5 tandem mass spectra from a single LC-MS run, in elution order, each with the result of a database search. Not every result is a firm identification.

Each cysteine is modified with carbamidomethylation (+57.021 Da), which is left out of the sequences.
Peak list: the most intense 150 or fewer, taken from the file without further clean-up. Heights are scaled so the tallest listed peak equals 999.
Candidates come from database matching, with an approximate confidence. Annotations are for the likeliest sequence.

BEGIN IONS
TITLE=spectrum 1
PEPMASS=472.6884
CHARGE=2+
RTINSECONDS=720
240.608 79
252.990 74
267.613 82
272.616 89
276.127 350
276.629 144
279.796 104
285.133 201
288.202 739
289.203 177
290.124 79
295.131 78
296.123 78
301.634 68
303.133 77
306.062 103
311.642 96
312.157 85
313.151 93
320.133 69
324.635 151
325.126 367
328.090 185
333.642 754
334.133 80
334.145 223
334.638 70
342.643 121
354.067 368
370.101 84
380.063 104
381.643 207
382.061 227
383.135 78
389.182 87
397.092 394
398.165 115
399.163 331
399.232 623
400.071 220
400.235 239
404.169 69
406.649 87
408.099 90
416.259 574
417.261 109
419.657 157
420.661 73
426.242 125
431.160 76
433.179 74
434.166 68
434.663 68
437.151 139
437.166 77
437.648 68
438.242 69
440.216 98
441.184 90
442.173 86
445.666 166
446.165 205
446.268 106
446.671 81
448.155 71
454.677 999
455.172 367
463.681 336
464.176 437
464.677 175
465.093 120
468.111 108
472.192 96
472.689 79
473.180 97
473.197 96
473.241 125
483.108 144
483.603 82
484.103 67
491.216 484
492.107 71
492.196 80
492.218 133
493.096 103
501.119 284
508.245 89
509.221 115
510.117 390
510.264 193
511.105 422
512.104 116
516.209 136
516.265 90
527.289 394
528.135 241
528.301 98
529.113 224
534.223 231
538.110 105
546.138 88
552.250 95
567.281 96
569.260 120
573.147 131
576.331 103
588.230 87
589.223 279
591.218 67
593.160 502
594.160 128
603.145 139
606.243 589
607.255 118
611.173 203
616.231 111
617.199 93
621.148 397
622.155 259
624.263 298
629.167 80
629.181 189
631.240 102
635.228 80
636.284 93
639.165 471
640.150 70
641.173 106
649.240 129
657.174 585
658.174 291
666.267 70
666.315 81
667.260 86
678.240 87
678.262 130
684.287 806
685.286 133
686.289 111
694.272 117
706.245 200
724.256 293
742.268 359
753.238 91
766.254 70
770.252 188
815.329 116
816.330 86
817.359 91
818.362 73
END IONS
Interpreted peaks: 288.202 [y2 +IR], 416.259 [y3 +Q], 569.260 [y4 +E(+23.96)], 285.133 [y4++], 684.287 [y5 +D], 342.643 [y5++], 815.329 [y6 +M], 529.113 [b4], 657.174 [b5 +Q], 770.252 [b6 +I], 399.232 [y3-NH3], 276.127 [y4-H2O++], 667.260 [y5-NH3], 333.642 [y5-H2O++], 334.133 [y5-NH3++], 399.163 [y6-H2O++], 511.105 [b4-H2O], 639.165 [b5-H2O], 640.150 [b5-NH3], 753.238 [b6-NH3], 501.119 [a4], 629.181 [a5], 463.681 [prec-H2O++], 464.176 [prec-NH3++], 472.689 [prec++], 382.061 [int(MDE(+23.96)-H2O)], 397.092 [int(DE(+23.96)Q)], 400.071 [int(MDE(+23.96))], 528.135 [int(MDE(+23.96)Q)], 276.629 [y4-H2O++ M+1], 289.203 [y2 M+1], 334.145 [y5-H2O++ M+1], 334.638 [y5-NH3++ M+1], 400.235 [y3-NH3 M+1], 417.261 [y3 M+1], 464.677 [prec-NH3++ M+1], 512.104 [b4-H2O M+1], 658.174 [b5 M+1], 685.286 [y5 M+1], 686.289 [y5 M+2], 816.330 [y6 M+1]
ID: EMDEQIR + an aluminium ion in place of three protons (+23.958 Da) (site open) [0.90]
Neutral mass: 943.362 Da

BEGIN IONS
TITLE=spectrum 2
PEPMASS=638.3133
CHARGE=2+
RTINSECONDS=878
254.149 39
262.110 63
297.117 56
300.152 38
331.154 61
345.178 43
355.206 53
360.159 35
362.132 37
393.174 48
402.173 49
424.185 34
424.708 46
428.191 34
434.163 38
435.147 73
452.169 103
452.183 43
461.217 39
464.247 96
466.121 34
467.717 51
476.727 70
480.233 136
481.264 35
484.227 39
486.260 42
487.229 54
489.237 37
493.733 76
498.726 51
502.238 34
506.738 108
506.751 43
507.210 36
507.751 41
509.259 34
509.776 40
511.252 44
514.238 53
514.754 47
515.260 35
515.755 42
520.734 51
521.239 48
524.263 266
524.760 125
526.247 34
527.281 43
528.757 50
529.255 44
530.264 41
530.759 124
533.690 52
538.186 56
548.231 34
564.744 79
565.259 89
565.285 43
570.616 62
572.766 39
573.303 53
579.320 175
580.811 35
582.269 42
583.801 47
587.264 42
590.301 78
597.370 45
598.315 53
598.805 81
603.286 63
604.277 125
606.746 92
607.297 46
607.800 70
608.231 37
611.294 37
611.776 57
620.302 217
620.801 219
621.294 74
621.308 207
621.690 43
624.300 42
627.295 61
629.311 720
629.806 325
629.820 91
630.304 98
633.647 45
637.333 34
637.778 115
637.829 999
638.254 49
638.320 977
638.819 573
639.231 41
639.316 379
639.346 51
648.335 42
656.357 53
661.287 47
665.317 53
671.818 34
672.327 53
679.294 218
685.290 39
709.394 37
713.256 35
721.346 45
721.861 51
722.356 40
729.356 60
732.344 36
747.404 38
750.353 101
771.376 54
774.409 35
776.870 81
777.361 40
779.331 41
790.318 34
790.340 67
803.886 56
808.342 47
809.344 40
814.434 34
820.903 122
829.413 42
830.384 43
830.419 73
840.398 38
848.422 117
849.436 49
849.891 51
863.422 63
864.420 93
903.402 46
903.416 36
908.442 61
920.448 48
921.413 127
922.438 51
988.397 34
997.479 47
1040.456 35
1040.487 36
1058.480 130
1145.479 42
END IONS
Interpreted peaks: 355.206 [y3 +HAK], 621.294 [y5 +E(+23.96)L], 848.422 [y7 +VQ], 424.708 [y7++], 524.263 [y9++ +AQ], 300.152 [b3 +LDA], 527.281 [b5 +QV], 808.342 [b7 +QE(+23.96)], 921.413 [b8 +L], 1058.480 [b9 +H], 565.259 [b10++ +A], 603.286 [y5-H2O], 604.277 [y5-NH3], 830.419 [y7-H2O], 480.233 [y8-NH3++], 572.766 [y10-H2O++], 790.340 [b7-H2O], 903.402 [b8-H2O], 1040.456 [b9-H2O], 520.734 [b9-H2O++], 629.311 [prec-H2O++], 521.239 [b9-H2O++ M+1], 524.760 [y9++ M+1], 809.344 [b7 M+1]
ID: LDAQVQELHAK and an aluminium ion in place of three protons (+23.958 Da), position not fixed by the fragments [0.90]
Neutral mass: 1274.612 Da

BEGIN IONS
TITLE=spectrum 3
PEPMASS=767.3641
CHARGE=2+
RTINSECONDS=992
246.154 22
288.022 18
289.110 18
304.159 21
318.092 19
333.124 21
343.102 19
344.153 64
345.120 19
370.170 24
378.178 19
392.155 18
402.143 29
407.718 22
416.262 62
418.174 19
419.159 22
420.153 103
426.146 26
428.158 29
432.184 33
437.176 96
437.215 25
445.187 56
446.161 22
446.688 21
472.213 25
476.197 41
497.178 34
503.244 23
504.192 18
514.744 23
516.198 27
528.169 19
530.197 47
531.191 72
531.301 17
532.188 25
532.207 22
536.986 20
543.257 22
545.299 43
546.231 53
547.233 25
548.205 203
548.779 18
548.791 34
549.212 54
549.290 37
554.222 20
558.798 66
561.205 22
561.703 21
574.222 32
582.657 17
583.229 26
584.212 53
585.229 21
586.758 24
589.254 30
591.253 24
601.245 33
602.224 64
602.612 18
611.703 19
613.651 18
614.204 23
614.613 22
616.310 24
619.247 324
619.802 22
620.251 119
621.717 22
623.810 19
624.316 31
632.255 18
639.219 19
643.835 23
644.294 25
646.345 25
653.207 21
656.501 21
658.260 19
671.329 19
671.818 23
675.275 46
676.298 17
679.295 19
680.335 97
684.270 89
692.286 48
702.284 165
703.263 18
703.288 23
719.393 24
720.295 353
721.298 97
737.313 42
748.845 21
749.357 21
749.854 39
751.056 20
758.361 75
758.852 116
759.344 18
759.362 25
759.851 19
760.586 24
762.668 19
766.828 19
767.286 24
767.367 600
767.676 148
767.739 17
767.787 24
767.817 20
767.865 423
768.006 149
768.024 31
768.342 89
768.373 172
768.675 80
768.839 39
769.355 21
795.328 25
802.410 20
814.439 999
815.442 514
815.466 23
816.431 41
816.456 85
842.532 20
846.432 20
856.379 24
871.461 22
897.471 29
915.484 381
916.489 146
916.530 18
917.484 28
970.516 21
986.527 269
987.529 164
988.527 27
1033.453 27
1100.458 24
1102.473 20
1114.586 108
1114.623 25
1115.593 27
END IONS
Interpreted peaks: 246.154 [y2 +AR], 416.262 [y4 +GL], 545.299 [y5 +E], 646.345 [y6 +T], 814.439 [y8 +PA], 407.718 [y8++], 915.484 [y9 +T], 986.527 [y10 +A], 1114.586 [y11 +Q], 680.335 [y14++ +GGM], 289.110 [b4], 420.153 [b5 +M], 548.205 [b6 +Q], 619.247 [b7 +A], 720.295 [b8 +T], 897.471 [y9-H2O], 548.791 [y11-H2O++], 549.290 [y11-NH3++], 671.329 [y14-H2O++], 671.818 [y14-NH3++], 402.143 [b5-H2O], 530.197 [b6-H2O], 531.191 [b6-NH3], 601.245 [b7-H2O], 602.224 [b7-NH3], 702.284 [b8-H2O], 703.263 [b8-NH3], 1100.458 [b12-H2O], 392.155 [a5], 591.253 [a7], 758.361 [prec-H2O++], 758.852 [prec-NH3++], 767.367 [prec++], 549.212 [b6 M+1], 620.251 [b7 M+1], 703.288 [b8-H2O M+1], 721.298 [b8 M+1], 815.442 [y8 M+1], 916.489 [y9 M+1], 987.529 [y10 M+1], 988.527 [y10 M+2], 1115.593 [y11 M+1]
ID: SSGGMQATPATEGLAR [0.99]
Intensity explained: 59%
Bonds covered: 10 of 15
Neutral mass: 1532.714 Da

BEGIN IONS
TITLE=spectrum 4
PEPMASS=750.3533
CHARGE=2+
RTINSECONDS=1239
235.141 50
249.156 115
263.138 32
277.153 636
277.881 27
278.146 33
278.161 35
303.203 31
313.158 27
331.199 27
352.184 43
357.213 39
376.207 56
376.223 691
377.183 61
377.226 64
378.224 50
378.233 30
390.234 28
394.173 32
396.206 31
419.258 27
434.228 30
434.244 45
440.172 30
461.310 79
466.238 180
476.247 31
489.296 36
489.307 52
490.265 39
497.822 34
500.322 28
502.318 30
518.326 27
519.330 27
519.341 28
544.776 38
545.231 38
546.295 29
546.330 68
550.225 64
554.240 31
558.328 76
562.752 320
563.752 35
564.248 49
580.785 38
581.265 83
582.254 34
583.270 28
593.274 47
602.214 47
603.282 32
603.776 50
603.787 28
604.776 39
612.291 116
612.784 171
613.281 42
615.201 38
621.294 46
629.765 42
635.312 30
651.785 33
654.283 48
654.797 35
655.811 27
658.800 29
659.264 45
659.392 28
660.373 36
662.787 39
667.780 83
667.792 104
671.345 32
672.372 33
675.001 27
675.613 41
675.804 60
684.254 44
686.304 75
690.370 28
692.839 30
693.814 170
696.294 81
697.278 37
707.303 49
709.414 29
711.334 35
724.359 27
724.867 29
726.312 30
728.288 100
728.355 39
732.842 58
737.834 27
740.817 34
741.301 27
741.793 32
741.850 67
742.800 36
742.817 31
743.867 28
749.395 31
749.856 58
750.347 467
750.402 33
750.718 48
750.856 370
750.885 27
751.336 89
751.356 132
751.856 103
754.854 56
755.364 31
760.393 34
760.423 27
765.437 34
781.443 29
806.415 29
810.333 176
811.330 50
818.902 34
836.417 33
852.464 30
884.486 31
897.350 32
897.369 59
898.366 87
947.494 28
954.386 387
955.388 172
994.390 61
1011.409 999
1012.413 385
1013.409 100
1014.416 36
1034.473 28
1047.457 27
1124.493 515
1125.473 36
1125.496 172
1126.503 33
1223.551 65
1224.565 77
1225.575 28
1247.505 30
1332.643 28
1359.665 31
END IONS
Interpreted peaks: 466.238 [y4], 581.265 [y5 +D], 696.294 [y6 +N(+0.98)], 810.333 [y7 +N], 897.369 [y8 +S], 954.386 [y9 +G], 1011.409 [y10 +G], 1124.493 [y11 +I], 562.752 [y11++], 1223.551 [y12 +V], 612.291 [y12++], 693.814 [y13++ +Y], 277.153 [b2 +LY], 376.223 [b3 +V], 489.307 [b4 +I], 546.330 [b5 +G], 690.370 [b7 +GS], 1034.473 [b10 +NN(+0.98)D], 564.248 [y5-NH3], 994.390 [y10-NH3], 554.240 [y11-NH3++], 603.282 [y12-H2O++], 603.776 [y12-NH3++], 672.372 [b7-H2O], 249.156 [a2], 461.310 [a4], 741.850 [prec-NH3++], 235.141 [int(YV-CO)], 263.138 [int(YV)], 377.226 [b3 M+1], 378.233 [b3 M+2], 603.787 [y12-H2O++ M+1], 811.330 [y7 M+1], 955.388 [y9 M+1], 1012.413 [y10 M+1], 1013.409 [y10 M+2], 1014.416 [y10 M+3], 1125.496 [y11 M+1], 1126.503 [y11 M+2]
ID: LYVIGGSNN(+0.98)DAGYR [0.95]
Intensity explained: 54%
Bonds covered: 10 of 13
Neutral mass: 1498.692 Da

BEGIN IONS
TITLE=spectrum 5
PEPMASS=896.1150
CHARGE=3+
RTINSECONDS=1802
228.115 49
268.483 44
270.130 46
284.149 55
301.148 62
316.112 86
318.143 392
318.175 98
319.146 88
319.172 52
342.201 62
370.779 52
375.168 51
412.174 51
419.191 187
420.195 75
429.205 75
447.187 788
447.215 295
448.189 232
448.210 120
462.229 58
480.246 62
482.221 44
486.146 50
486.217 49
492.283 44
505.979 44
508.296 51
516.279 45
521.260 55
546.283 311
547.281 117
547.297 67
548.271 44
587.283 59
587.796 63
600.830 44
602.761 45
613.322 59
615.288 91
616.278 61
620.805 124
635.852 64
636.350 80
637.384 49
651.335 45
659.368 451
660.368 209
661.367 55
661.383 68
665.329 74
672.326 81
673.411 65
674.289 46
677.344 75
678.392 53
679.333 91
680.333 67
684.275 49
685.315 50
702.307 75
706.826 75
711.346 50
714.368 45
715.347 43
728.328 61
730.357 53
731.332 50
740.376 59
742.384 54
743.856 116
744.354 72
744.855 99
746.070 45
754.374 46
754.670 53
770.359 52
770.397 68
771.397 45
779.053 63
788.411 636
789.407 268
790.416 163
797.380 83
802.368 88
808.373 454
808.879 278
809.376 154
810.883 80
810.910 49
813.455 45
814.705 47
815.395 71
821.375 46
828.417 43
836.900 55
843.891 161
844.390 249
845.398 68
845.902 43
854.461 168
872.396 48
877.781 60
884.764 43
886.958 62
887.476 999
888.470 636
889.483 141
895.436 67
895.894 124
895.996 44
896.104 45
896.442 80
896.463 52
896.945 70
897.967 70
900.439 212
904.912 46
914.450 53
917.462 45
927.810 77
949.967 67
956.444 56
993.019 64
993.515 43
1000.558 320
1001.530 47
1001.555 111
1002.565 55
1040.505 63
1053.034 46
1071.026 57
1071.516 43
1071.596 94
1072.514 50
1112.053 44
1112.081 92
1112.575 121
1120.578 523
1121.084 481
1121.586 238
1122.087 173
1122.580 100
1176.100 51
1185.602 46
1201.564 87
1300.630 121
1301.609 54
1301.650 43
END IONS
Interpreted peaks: 318.175 [y3 +NGK], 447.215 [y4 +E], 546.283 [y5 +V], 659.368 [y6 +L], 788.411 [y7 +E], 887.476 [y8 +V], 1000.558 [y9 +I], 1071.596 [y10 +A], 600.830 [y11++ +E], 993.019 [y18++], 318.143 [b3 +(+26.02)-SGF], 447.187 [b4 +E], 702.307 [b7 +PAS], 815.395 [b8 +L], 1072.514 [b10 +KE], 1201.564 [b11 +E], 1300.630 [b12 +V], 679.333 [b13++ +G], 743.856 [b14++ +E], 808.373 [b15++ +E], 843.891 [b16++ +A], 900.439 [b17++ +I], 949.967 [b18++ +V], 1071.026 [b20++ +EL], 1120.578 [b21++ +V], 301.148 [y3-NH3], 429.205 [y4-H2O], 770.397 [y7-H2O], 1112.081 [y21-NH3++], 797.380 [b8-H2O], 1112.053 [b21-NH3++], 1176.100 [b22-H2O++], 419.191 [a4], 316.112 [int(GEE)], 342.201 [int(IVE)], 319.146 [b3 M+1], 420.195 [a4 M+1], 448.189 [b4 M+1], 547.281 [y5 M+1], 660.368 [y6 M+1], 661.367 [y6 M+2], 744.354 [b14++ M+1], 744.855 [b14++ M+2], 771.397 [y7-H2O M+1], 808.879 [b15++ M+1], 809.376 [b15++ M+2], 844.390 [b16++ M+1], 993.515 [y18++ M+1], 1001.555 [y9 M+1], 1002.565 [y9 M+2], 1112.575 [y21-NH3++ M+1], 1121.084 [b21++ M+1], 1121.586 [b21++ M+2], 1122.087 [b21++ M+3]
ID: (+26.02)-SGFEPASLKEEVGEEAIVELVENGK [0.75] / something else [0.25]
Neutral mass: 2685.323 Da

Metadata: Species sampled: Homo sapiens. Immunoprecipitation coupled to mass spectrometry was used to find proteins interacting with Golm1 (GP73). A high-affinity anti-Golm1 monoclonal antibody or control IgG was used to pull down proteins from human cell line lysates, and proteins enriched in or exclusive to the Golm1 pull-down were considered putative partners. The sample: strain: NCI-H295R; treatment: control IgG pull-down; extract: immunoprecipitation. Proteins were subjected to digestion with trypsin. Measured on Bruker Daltonics timsTOF series.